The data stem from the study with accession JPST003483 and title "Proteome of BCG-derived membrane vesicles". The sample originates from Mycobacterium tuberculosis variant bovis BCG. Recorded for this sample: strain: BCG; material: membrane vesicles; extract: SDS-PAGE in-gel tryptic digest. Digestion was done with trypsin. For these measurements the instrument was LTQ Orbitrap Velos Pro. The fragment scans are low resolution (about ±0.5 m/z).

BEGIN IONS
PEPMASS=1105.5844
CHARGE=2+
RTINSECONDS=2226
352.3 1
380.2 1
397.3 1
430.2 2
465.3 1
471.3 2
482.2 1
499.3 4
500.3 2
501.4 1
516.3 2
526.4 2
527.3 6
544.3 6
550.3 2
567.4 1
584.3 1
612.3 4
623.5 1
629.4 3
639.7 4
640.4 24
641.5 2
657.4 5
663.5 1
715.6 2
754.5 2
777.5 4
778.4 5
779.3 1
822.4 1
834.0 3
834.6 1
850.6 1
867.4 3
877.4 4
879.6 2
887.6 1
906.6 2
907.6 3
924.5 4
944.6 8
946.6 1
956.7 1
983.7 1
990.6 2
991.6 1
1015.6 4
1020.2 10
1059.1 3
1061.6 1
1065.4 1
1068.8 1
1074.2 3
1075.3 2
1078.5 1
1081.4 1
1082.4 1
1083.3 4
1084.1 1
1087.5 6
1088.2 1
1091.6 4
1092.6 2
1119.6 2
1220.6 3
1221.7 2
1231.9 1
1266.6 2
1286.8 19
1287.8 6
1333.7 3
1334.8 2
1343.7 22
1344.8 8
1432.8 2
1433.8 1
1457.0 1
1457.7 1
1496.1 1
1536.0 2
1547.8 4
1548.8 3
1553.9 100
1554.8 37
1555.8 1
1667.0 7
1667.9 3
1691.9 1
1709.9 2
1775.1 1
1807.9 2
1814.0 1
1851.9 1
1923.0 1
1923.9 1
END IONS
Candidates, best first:
1. [Carbamidomethyl]-GGPQFLPLGPSSAGGDTIAAALR [0.60]
Observed mass: 2209.154 Da
Ions assigned: 1553.9 -> y17; 1554.8 -> y17 isotope; 640.4 -> b6-17; 1343.7 -> y15; 1286.8 -> y14; 1020.2 -> y21^2; 944.6 -> y10; 1344.8 -> y15 isotope; 1667.0 -> y18; 544.3 -> b5; 1287.8 -> y14 isotope; 527.3 -> b5-17; 657.4 -> b6; 924.5 -> b9; 1091.6 -> b11-17; 777.5 -> y17^2; 1015.6 -> y11; 867.4 -> b8; 629.4 -> a6; 1667.9 -> y18 isotope; 834.0 -> y18^2; 1709.9 -> b18; 641.5 -> b6-17 isotope; 516.3 -> a5; 906.6 -> b9-18; 715.6 -> y7; 1092.6 -> b11-17 isotope